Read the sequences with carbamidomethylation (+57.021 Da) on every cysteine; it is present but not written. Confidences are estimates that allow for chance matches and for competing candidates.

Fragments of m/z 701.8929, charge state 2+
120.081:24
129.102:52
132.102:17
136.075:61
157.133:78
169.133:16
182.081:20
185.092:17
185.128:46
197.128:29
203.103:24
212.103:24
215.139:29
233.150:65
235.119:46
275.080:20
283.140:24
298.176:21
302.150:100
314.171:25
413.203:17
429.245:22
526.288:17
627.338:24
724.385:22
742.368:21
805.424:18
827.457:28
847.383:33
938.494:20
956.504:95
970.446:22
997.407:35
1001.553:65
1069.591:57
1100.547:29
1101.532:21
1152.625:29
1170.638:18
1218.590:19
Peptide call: KATQPSLTELTTL [99%]
PTMs: none | Elemental formula: C61H107N15O22 | Calculated monoisotopic mass: 1401.7715 Da | Cleavages seen: 7 of 12 | Taxon: Homo sapiens | Neutral mass: 1401.771 Da
Fragment annotation:
- y1, 132.10
- y2-H2O, 215.14
- y2, 233.15
- int. PSL, 298.18
- b4, 429.25
- b5, 526.29
- b12-H2O^2, 627.34
- b8, 827.46
- b9-H2O, 938.49
- b9, 956.50
- b10, 1069.59
- b11-H2O, 1152.63
- b11, 1170.64

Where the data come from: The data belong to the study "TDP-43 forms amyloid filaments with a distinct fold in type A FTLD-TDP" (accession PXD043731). Species: Homo sapiens. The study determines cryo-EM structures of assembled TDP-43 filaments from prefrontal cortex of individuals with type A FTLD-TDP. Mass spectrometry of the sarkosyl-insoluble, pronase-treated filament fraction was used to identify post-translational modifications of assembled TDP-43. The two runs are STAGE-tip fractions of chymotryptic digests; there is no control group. Peptides were generated by digestion with chymotrypsin. The instrument was Orbitrap Eclipse, and the fragmentation method was HCD.